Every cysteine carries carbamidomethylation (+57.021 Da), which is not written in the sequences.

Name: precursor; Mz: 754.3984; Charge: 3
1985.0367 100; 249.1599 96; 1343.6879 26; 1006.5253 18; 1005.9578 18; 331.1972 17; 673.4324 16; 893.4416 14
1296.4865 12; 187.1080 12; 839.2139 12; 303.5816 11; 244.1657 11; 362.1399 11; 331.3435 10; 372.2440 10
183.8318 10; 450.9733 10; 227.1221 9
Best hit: YIGDVLASVHSIIANEADFVK [0.60]
Labelled peaks:
  187.1080 int. SV
  249.1599 a2
  893.4416 y8
  1006.5253 y9
  1343.6879 y12
  1985.0367 y19

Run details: Species: Saccharomyces cerevisiae. The sample: material: affinity pull-down eluate. The protease here was trypsin. The mass spectrometer used for acquisition was Orbitrap Fusion Lumos. These are deconvoluted peaks, so an ion of higher charge, the precursor included, can appear at its 1+ m/z.